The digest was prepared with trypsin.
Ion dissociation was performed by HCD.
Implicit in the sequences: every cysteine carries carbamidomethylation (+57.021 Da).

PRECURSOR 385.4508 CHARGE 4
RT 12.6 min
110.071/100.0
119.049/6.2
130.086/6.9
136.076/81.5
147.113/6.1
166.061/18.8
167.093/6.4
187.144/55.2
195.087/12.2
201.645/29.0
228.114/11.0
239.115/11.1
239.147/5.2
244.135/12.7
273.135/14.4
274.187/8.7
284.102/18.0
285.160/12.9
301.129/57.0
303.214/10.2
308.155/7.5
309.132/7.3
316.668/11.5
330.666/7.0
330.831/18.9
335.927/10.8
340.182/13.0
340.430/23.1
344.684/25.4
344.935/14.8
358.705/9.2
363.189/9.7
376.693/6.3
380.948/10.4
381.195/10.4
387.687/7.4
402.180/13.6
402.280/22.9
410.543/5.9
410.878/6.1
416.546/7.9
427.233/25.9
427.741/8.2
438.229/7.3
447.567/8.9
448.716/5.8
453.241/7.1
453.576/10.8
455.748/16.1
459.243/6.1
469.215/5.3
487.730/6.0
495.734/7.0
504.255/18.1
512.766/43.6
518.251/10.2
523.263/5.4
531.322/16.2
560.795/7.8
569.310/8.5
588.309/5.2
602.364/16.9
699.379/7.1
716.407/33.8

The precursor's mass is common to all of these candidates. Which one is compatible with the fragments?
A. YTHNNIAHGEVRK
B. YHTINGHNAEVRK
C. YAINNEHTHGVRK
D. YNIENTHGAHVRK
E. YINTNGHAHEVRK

Option B, YHTINGHNAEVRK. Tally of matched b and y ions: 8 for A, 17 for B, 5 for C, 5 for D and 6 for E.

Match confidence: 99%
Annotated peaks:
- 147.113: y1
- 303.214: y2
- 402.280: y3
- 201.645: y3^2
- 531.322: y4
- 602.364: y5
- 716.407: y6
- 358.705: y6^2
- 427.233: y7^2
- 285.160: y7^3
- 455.748: y8^2
- 512.766: y9^2
- 569.310: y10^2
- 459.243: y12^3
- 344.684: y12^4
- 301.129: b2
- 402.180: b3
- 469.215: b8^2
- 130.086: y1-NH3
- 699.379: y6-NH3
- 504.255: y9-NH3^2
- 560.795: y10-NH3^2
- 495.734: b9-H2O^2
- 273.135: a2
- 380.948: p-H2O^4
- 381.195: p-NH3^4
- 167.093: GH-CO internal
- 195.087: GH internal
- 239.115: HT internal
- 309.132: NGH internal
- 110.071: imm(H)
- 136.076: imm(Y)
- 344.935: y12^4 isotope